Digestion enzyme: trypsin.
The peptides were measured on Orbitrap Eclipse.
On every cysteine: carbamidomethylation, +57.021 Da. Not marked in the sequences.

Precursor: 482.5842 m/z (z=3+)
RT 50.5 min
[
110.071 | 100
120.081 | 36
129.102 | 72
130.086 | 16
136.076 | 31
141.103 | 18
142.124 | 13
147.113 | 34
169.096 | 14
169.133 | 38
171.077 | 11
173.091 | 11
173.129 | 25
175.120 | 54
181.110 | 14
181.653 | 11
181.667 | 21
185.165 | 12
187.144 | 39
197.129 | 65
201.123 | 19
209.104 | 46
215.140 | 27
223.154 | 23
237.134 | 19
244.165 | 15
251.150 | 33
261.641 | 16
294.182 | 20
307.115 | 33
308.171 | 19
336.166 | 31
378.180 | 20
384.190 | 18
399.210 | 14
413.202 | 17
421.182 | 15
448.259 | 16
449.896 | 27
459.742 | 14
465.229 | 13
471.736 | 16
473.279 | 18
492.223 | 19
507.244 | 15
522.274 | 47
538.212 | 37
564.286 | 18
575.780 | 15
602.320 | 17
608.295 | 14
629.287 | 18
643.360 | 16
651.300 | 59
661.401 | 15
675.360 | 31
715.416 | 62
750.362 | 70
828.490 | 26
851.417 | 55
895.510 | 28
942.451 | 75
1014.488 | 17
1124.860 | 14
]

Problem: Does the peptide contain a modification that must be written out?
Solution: No reportable modification.

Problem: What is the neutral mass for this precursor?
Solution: 1444.731 Da, obtained as 3 × (m/z − 1.00728).

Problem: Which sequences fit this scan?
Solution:
- VPVHAPGEHPMFK | confident, 99%

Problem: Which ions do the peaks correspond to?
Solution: 110.071 -> Imm-H, 120.081 -> Imm-F, 129.102 -> y1-H2O, 130.086 -> y1-NH3, 147.113 -> y1, 169.133 -> a2, 197.129 -> b2, 261.641 -> y4++, 294.182 -> y2, 308.171 -> internal VHA, 384.190 -> y10+++, 421.182 -> internal PGEH, 507.244 -> y9++, 522.274 -> y4, 575.780 -> y10++, 942.451 -> y8